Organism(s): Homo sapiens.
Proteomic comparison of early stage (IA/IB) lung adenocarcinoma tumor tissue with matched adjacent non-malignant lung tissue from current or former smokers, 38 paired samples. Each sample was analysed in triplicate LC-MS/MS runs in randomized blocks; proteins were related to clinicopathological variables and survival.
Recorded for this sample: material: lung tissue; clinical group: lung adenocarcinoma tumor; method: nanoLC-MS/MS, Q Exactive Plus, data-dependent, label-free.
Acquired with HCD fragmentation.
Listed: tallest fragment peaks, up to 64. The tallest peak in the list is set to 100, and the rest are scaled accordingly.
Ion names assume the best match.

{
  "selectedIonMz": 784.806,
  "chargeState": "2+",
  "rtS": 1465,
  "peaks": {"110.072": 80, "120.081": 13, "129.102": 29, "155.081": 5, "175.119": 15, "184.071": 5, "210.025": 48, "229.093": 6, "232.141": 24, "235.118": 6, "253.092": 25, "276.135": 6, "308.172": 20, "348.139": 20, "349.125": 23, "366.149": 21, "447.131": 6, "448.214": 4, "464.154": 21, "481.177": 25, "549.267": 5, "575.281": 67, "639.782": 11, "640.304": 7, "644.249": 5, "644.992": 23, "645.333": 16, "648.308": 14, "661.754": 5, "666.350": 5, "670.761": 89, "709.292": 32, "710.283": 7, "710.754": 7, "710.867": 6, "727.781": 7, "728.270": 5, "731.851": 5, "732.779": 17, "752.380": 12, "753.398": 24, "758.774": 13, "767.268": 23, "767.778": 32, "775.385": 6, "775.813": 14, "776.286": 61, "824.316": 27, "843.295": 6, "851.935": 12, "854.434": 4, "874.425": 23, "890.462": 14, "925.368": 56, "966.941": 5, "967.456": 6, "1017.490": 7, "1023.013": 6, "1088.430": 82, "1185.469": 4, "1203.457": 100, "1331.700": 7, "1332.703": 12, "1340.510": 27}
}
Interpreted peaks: 1203.457 = y10+; 670.761 = y11++; 1088.430 = y9+; 110.072 = immonium H; 776.286 = precursor-NH3++; 925.368 = y8+; 709.292 = y6+; 1340.510 = y11+; 824.316 = y7+; 253.092 = int HN(+0.98); 481.177 = b4+; 232.141 = y2+; 349.125 = b3-NH3+; 464.154 = b4-NH3+; 366.149 = b3+; 348.139 = b3-H2O+; 175.119 = y1+; 727.781 = y12++; 229.093 = b2+; 843.295 = b7-NH3+; 661.754 = y11-H2O++; 728.270 = b6-NH3+; 644.249 = b5+; 549.267 = y5+; 448.214 = y4+
Proposed peptide: NNHN(+0.98)YTDC(+57.02)TSEGR
Confidence in the match: near certain
Close rivals: none
Protein match: Fibronectin (FN1, P02751); Organism: Homo sapiens; Precursor neutral mass: 1567.597 Da